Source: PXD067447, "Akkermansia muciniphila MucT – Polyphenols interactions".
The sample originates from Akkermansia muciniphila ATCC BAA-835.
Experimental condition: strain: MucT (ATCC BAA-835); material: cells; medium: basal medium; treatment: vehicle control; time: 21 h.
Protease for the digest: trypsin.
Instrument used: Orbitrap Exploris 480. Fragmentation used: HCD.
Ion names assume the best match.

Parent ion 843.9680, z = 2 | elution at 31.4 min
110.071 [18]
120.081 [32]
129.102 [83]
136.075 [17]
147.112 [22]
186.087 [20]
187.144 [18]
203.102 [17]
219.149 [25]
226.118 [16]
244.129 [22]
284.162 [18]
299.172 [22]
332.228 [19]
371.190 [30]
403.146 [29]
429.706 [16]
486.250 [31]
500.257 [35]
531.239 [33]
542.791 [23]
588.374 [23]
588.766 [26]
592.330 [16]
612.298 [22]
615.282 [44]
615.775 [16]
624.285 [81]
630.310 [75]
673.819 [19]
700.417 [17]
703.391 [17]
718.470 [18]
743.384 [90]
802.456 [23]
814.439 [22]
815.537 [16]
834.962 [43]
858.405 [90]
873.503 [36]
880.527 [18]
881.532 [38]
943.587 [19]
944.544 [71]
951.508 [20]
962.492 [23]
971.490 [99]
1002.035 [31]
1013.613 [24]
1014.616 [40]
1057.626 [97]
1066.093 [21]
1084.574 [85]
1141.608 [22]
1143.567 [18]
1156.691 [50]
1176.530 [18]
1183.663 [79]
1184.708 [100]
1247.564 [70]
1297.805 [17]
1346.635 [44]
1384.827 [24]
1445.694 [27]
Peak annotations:
y1	147.112
y5	588.374
y6	703.391
y7	802.456
y8	873.503
y9	944.544
y10	1057.626
y11	1156.691
y13²⁺	700.417
b4	403.146
b5	531.239
b6	630.310
b7	743.384
b8	814.439
y1-H2O	129.102
b6-H2O	612.298
prec-H2O²⁺	834.962
Putative IDs: {"TGEDKVIAAVDKALEK": "almost certain, 99%"}
Elemental formula: C73H127N19O26
Backbone bonds with an ion: 10 of 15
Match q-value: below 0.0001
Source protein: Uncharacterized protein (Amuc_0126, B2ULS6)
Location: 726-741
Stretches of unproven order: T1-E3, K12-E15
Likely interfering peptide: DDGSVLRFDGNAVVIIDKDNNPR (3+, m/z 843.76): y4 500.257, y5 615.282, y7 858.405, y8 971.490, y9 1084.574, b11 1176.530, b12 1247.564, b13 1346.635, b14 1445.694